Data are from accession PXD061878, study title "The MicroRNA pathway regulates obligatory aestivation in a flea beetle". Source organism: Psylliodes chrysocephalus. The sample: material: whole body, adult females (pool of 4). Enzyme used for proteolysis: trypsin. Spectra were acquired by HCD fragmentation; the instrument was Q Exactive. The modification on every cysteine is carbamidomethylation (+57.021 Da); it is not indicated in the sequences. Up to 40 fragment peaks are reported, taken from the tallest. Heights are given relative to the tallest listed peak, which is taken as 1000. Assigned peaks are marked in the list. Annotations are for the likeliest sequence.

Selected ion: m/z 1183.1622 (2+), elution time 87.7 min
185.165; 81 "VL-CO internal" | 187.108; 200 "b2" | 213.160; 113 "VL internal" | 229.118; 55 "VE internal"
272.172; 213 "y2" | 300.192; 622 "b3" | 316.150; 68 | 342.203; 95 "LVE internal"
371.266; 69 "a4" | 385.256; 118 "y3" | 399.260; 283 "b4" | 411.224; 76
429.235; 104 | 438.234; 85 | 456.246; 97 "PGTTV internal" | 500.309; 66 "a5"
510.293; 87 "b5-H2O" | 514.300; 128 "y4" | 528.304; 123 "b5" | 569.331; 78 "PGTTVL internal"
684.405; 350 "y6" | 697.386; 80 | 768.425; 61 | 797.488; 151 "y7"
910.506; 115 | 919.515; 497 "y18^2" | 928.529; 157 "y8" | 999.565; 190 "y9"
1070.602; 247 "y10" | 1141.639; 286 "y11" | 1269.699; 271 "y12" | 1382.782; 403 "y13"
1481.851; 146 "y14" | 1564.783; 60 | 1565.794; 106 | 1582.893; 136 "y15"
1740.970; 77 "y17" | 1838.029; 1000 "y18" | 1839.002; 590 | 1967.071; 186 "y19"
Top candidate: SVLVEPGTTVLQAAAMIGIEIPR, 0.99
Elemental formula: C105H181N27O32S
Monoisotopic mass: 2364.3087 Da
Share of listed intensity explained: 83%
Backbone bonds with an ion: 18 of 22
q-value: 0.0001
Neutral mass: 2364.310 Da
Order not shown by the fragments: S1-V2, G7-T8, G18-I19, P22-R23